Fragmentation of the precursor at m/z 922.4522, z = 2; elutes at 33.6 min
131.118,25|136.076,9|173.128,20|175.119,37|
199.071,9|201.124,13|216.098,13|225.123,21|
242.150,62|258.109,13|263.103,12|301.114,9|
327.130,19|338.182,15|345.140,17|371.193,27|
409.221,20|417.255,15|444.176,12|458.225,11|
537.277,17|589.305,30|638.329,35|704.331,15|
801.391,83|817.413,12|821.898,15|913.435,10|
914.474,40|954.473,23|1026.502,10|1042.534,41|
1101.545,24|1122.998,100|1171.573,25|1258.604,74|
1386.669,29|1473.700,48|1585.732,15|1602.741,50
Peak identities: 175.12: y1 +R; 338.18: y2 +Y; 409.22: y3 +A; 537.28: y4 +Q; 638.33: y5 +T; 801.39: y6 +Y; 914.47: y7 +I; 1042.53: y8 +Q; 1171.57: y9 +E; 1258.60: y10 +S; 1386.67: y11 +Q; 1473.70: y12 +S; 1602.74: y13 +E; 242.15: b2 +LQ; 371.19: b3 +E; 458.23: b4 +S; 225.12: b2-NH3; 913.44: precursor-H2O^2; 216.10: SQ internal; 258.11: QE internal; 327.13: QES-H2O internal; 345.14: QES internal; 136.08: Imm-Y
Possible identities: {"LQESQSEQIYTQAYR": "90%"}
Modified residues: none
Chemical formula: C79H122N22O29
Theoretical neutral mass: 1842.8748 Da
Matched intensity: 67%
Bond coverage: 13 of 14
Observed mass: 1842.890 Da
Order not fixed by the main ion series: L1-Q2

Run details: Cleavage enzyme: trypsin. Spectra were acquired by HCD fragmentation.